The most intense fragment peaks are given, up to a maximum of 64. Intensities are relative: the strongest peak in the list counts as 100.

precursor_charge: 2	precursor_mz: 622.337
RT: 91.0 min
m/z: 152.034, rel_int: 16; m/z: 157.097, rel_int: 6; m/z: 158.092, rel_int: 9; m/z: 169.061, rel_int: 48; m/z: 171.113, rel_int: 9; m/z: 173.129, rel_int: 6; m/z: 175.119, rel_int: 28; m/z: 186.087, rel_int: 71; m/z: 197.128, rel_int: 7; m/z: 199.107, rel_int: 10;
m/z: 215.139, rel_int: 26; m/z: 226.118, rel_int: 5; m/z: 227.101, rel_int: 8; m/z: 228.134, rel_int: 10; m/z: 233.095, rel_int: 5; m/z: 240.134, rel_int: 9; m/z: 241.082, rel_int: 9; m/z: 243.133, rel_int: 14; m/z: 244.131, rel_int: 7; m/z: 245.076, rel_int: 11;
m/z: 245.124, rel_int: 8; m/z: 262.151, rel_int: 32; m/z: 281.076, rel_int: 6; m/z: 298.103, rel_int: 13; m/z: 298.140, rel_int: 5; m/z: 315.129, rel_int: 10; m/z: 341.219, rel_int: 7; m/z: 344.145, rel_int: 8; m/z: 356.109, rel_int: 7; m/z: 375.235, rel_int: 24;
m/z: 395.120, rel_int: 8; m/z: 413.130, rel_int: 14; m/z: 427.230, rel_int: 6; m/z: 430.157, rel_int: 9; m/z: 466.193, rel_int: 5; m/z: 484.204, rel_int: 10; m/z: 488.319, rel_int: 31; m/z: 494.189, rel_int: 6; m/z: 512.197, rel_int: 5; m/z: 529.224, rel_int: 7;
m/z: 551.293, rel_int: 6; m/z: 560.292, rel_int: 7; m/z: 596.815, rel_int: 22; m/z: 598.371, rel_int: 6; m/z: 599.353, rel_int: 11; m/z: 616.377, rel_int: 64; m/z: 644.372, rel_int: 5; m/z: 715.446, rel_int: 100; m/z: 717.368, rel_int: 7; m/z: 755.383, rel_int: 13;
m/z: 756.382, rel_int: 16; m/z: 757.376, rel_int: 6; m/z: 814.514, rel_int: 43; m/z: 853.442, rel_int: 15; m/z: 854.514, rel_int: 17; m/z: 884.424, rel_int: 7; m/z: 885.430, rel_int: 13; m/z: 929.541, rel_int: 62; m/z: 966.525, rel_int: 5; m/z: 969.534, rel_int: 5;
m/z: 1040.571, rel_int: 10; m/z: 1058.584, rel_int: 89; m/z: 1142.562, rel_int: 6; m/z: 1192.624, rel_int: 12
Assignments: a2 158.092 | b2-NH3 169.061 | y1 175.119 | b2 186.087 | int. VQ 228.134 | int. ED 245.076 | y2-NH3 245.124 | y2 262.151 | b3-NH3 298.103 | b3 315.129 | int. VQL 341.219 | int. EDV 344.145 | y3 375.235 | b4-NH3 413.130 | b4 430.157 | y4 488.319 | b5-NH3 512.197 | b5 529.224 | y5-H2O 598.371 | y5-NH3 599.353 | y5 616.377 | y6 715.446 | y7 814.514 | y8 929.541 | y9-H2O 1040.571 | y9 1058.584
Possible identities:
1) GQEDVVQLLSR, probability 0.99
Chemical formula: C52H90N16O19 | Calculated mass: 1242.6568 Da | Share of listed intensity explained: 67% | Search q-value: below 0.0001 | Taxon: Ruegeria pomeroyi | Stretches of unproven order: G1-Q2

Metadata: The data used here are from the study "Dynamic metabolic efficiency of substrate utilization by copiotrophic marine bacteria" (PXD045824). Species listed for the study: Alteromonas macleodii and Ruegeria pomeroyi DSS-3. Experimental condition: strain: DSS-3; material: cells; medium: glucose + acetate. The digest was prepared with trypsin. Mass spectrometer: Orbitrap Fusion.